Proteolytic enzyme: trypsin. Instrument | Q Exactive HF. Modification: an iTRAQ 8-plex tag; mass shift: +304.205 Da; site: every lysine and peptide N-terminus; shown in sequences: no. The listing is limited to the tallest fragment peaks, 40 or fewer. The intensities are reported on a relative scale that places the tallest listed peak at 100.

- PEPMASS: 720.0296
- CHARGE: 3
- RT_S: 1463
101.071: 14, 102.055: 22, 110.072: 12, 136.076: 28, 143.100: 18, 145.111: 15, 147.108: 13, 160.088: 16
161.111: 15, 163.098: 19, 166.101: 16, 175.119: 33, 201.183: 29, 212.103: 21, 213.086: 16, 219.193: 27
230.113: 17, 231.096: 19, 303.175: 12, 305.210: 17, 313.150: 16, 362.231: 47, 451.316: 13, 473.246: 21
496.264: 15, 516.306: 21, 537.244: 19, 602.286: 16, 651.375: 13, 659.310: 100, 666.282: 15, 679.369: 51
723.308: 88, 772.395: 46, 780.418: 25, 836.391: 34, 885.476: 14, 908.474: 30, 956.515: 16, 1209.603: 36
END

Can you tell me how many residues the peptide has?
17 residues in total.

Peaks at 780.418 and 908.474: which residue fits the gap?
Gap 128.056: glutamine (Q), residue mass 128.059.

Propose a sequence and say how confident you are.
GPGYTQTEAILGESM(+15.99)QR
Conf.: 0.99

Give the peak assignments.
m/z 175.119: y1
m/z 303.175: y2
m/z 537.244: y4
m/z 666.282: y5
m/z 723.308: y6
m/z 836.391: y7
m/z 362.231: b1
m/z 516.306: b3
m/z 679.369: b4
m/z 780.418: b5
m/z 908.474: b6
m/z 1209.603: b9
m/z 473.246: y4-CH4SO
m/z 602.286: y5-CH4SO
m/z 659.310: y6-CH4SO
m/z 772.395: y7-CH4SO
m/z 885.476: y8-CH4SO
m/z 956.515: y9-CH4SO
m/z 651.375: a4
m/z 212.103: internal TQ-H2O
m/z 213.086: internal TE-H2O
m/z 230.113: internal TQ
m/z 231.096: internal TE
m/z 101.071: immonium Q
m/z 102.055: immonium E
m/z 136.076: immonium Y
m/z 305.210: whole tag